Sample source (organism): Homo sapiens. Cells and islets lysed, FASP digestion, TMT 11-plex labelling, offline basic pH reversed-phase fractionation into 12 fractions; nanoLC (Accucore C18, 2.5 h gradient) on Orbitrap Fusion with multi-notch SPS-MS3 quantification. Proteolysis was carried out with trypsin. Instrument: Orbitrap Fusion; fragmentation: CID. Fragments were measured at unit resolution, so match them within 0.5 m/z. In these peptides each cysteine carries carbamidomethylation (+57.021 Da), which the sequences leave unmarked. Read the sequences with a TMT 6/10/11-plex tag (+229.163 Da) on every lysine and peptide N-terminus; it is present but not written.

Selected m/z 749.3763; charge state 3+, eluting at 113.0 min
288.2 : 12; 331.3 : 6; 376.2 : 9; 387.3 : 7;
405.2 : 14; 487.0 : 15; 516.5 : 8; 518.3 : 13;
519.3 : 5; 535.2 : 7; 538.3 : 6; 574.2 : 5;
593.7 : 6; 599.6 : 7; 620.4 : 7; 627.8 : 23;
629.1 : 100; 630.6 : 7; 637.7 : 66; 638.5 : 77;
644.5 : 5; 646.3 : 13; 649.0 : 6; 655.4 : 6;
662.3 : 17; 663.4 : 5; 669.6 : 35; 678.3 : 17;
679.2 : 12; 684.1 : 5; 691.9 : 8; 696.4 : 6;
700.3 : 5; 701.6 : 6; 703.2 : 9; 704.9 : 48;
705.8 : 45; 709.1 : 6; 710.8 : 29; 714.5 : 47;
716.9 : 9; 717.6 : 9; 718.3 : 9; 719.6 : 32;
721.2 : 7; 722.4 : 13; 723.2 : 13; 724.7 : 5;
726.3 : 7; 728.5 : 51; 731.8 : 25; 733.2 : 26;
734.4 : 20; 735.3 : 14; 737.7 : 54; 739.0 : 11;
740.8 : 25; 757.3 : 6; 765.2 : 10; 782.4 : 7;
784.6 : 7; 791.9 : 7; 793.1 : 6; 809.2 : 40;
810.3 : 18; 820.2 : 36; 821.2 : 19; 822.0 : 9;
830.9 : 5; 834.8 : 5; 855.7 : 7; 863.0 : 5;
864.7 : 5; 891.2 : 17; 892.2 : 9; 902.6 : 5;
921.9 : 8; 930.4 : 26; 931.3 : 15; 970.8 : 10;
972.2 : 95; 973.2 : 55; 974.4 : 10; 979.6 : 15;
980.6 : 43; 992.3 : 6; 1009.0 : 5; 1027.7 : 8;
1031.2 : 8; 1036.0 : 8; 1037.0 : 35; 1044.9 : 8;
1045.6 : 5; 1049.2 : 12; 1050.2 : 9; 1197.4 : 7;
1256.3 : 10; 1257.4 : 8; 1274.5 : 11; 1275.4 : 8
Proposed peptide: TPSFM(ox)YPQGTASSQMVLR
Reliability: 0.99
Chemical formula: C95[13C]4H157N24[15N]O30S2; Mass error: -0.2 ppm; Backbone bonds with an ion: 13 of 17; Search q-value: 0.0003; Source protein: Neurofascin (NFASC, O94856); Position in protein: 243-260; Species: Homo sapiens
Explained peaks: 288.2 [y2], 387.3 [y3], 518.3 [y4], 519.3 [y4 13C], 627.8 [b9(2+)], 637.7 [y12(2+)], 646.3 [y5], 662.3 [b4], 663.4 [b4 13C], 678.3 [b10(2+)], 704.9 [b11-H2O(2+)], 719.6 [y13(2+)], 733.2 [y6], 757.3 [b12(2+)], 809.2 [b5], 810.3 [b5 13C], 820.2 [y7], 821.2 [y7 13C], 864.7 [b14(2+)], 891.2 [y8], 892.2 [y8 13C], 930.4 [b15(2+)], 970.8 [b16-H2O(2+)], 972.2 [b6], 973.2 [b6 13C], 992.3 [y9], 1037.0 [b17(2+)], 1049.2 [y10], 1050.2 [y10 13C], 1197.4 [b8], 1274.5 [y12], 1275.4 [y12 13C]